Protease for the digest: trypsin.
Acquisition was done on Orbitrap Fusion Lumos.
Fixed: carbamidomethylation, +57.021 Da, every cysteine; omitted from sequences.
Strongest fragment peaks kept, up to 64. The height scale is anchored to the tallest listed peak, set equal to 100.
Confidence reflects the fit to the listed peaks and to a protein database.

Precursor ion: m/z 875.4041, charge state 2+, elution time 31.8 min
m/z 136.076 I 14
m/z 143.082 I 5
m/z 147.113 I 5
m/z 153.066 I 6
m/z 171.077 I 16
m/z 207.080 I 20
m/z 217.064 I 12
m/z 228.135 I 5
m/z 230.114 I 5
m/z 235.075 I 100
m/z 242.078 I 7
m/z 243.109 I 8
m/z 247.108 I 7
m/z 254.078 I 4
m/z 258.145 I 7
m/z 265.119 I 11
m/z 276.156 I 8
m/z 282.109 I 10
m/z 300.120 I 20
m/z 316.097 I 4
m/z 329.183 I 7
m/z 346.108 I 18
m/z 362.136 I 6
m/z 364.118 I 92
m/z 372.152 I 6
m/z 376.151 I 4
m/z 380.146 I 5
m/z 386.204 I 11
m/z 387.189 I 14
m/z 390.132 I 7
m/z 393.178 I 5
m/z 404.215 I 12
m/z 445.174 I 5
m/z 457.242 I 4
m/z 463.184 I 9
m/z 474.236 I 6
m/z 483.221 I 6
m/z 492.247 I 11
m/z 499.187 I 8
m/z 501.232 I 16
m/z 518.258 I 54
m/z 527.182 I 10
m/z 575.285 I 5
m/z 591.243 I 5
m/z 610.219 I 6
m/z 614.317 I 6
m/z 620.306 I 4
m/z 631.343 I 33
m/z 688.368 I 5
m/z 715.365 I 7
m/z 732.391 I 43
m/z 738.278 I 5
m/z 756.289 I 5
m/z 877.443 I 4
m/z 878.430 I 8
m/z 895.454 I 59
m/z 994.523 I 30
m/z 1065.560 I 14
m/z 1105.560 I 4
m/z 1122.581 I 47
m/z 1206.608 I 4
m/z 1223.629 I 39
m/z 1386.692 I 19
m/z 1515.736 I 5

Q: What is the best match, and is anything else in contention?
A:
  M[+15.9949]SEYTGAVYTLNQEK, probability 0.99

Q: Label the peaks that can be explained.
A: 136.076 (imm. Y), 147.113 (y1), 171.077 (b2-CH4SO), 207.080 (a2), 217.064 (b2-H2O), 228.135 (int LN), 230.114 (int TGA), 235.075 (b2), 243.109 (int NQ), 247.108 (int YT-H2O), 258.145 (y2-H2O), 265.119 (int YT), 276.156 (y2), 300.120 (b3-CH4SO), 329.183 (int TLN), 346.108 (b3-H2O), 362.136 (int SEY-H2O), 364.118 (b3), 372.152 (int NQE), 380.146 (int SEY), 386.204 (y3-H2O), 387.189 (y3-NH3), 393.178 (int YTGA), 404.215 (y3), 457.242 (int TLNQ), 463.184 (b4-CH4SO), 492.247 (int YTLN), 499.187 (a4), 501.232 (y4-NH3), 518.258 (y4), 527.182 (b4), 610.219 (b5-H2O), 614.317 (y5-NH3), 631.343 (y5), 715.365 (y6-NH3), 732.391 (y6), 738.278 (b7-H2O), 756.289 (b7), 877.443 (y7-H2O), 878.430 (y7-NH3), 895.454 (y7), 994.523 (y8), 1065.560 (y9), 1105.560 (y10-NH3), 1122.581 (y10), 1206.608 (y11-NH3), 1223.629 (y11), 1386.692 (y12), 1515.736 (y13)

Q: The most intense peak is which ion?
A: m/z 235.075 is b2: the first 2 residues (MS), charge 1+.

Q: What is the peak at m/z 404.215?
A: That's y3 at m/z 404.215, in other words the last 3 residues (QEK), charge 1+.

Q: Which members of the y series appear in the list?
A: y1, y2, y3, y4, y5, y6, y7, y8, y9, y10, y11, y12 and y13.

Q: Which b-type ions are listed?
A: b2, b3, b4 and b7.